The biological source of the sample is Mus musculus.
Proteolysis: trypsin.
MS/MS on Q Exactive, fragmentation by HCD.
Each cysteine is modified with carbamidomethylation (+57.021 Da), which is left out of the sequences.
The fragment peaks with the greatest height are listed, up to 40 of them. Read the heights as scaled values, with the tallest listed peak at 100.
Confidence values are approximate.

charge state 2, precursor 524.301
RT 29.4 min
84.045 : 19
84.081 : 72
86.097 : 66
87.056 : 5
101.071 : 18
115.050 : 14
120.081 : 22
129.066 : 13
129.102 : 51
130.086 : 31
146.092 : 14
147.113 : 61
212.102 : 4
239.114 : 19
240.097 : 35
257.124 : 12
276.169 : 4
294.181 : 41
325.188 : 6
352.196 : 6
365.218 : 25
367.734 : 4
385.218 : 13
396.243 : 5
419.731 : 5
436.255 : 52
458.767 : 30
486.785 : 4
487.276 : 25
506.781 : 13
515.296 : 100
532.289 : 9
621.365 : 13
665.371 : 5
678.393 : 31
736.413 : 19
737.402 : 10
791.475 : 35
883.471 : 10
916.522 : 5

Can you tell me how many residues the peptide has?
Residue count: 8.

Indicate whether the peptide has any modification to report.
Yes. Modification(s): a diglycine remnant of ubiquitin on K4.

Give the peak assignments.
[(147.11, "y1 +K"), (294.18, "y2 +F"), (365.22, "y3 +A"), (436.26, "y4 +A"), (678.39, "y5 +K[GG]"), (791.48, "y6 +I"), (396.24, "y6(2+)"), (257.12, "b2 +QQ"), (129.10, "y1-H2O"), (130.09, "y1-NH3"), (276.17, "y2-H2O"), (239.11, "b2-H2O"), (240.10, "b2-NH3"), (352.20, "b3-H2O"), (665.37, "b5-H2O"), (736.41, "b6-H2O"), (883.47, "b7-H2O"), (101.07, "a1"), (515.30, "parent-H2O(2+)"), (385.22, "internal K[GG]AA"), (532.29, "internal K[GG]AAF"), (84.05, "imm Q-NH3"), (84.08, "imm K-NH3"), (86.10, "imm L/I"), (120.08, "imm F")]

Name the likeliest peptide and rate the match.
QQIK[GG]AAFK
Est. probability: 99%

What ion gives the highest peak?
The m/z 515.296 peak is parent-H2O(2+), meaning the whole peptide after loss of water.